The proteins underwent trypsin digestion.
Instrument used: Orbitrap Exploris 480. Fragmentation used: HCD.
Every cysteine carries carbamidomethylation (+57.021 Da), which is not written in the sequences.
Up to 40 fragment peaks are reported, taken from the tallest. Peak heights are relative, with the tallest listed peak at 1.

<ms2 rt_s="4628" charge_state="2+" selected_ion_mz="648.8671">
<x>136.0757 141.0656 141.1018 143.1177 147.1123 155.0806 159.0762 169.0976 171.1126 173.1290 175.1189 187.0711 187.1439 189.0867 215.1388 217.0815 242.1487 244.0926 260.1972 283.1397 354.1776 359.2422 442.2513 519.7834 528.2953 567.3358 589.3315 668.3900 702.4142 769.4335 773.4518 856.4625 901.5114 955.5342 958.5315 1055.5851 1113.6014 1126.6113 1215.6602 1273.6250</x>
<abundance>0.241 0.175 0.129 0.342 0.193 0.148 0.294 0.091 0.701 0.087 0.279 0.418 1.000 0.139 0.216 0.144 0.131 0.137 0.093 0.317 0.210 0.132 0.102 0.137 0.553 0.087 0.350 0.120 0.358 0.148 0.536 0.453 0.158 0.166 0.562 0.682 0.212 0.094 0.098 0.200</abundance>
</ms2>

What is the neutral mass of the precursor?
(m/z − 1.00728) × 2 = 1295.720 Da.

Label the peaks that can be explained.
175.1189 (y1 +R), 359.2422 (y3 +AL), 589.3315 (y5 +TE), 702.4142 (y6 +L), 773.4518 (y7 +A), 901.5114 (y8 +Q), 958.5315 (y9 +G), 1055.5851 (y10 +P), 528.2953 (y10++), 1126.6113 (y11 +A), 171.1126 (b2 +VA), 242.1487 (b3 +A), 442.2513 (y8-H2O++), 519.7834 (y10-NH3++), 143.1177 (a2), 141.1018 (internal AP-CO), 155.0806 (internal PG), 169.0976 (internal AP), 187.1439 (internal LT-CO), 215.1388 (internal LT), 283.1397 (internal PGQ), 354.1776 (internal APGQ)

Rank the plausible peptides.
VAAPGQALTEALR [99%]
Looks chimeric with: GEADGMICGTVSTTAAHLR, 3+, precursor 649.64. Ions: 187.0711 (b2), 567.3358 (y5), 769.4335 (y7), 856.4625 (y8), 955.5342 (y9), 1113.6014 (y11), 1273.6250 (y12)